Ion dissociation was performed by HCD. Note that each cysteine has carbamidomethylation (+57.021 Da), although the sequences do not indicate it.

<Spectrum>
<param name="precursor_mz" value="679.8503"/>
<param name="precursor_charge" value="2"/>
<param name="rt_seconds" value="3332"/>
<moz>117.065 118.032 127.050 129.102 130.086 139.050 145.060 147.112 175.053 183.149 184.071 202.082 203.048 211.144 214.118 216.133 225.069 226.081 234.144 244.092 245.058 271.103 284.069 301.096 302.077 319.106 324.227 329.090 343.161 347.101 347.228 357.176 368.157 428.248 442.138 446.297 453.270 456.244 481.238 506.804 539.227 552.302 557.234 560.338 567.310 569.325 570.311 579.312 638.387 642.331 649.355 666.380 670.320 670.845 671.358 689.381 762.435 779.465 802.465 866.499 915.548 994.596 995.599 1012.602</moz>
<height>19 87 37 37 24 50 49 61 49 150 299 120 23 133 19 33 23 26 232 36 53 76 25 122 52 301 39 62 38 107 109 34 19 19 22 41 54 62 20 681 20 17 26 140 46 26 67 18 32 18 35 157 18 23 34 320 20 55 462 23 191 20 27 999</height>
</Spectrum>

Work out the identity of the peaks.
147.112 is y1; 234.144 is y2; 347.228 is y3; 446.297 is y4; 560.338 is y5; 689.381 is y6; 802.465 is y7; 915.548 is y8; 1012.602 is y9; 506.804 is y9²⁺; 347.101 is b3; 557.234 is b5; 670.320 is b6; 129.102 is y1-H2O; 130.086 is y1-NH3; 216.133 is y2-H2O; 994.596 is y9-H2O; 329.090 is b3-H2O; 539.227 is b5-H2O; 319.106 is a3; 642.331 is a6; 670.845 is precursor-H2O²⁺; 183.149 is int(PL-CO); 211.144 is int(PL); 214.118 is int(NV); 226.081 is int(EN-H2O); 244.092 is int(EN); 324.227 is int(PLL); 343.161 is int(ENV); 357.176 is int(LEN); 453.270 is int(PLLE); 456.244 is int(LENV); 567.310 is int(PLLEN); 666.380 is int(PLLENV)

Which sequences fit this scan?
[Acetyl]-SGCPLLENVISK
Reliability: 99%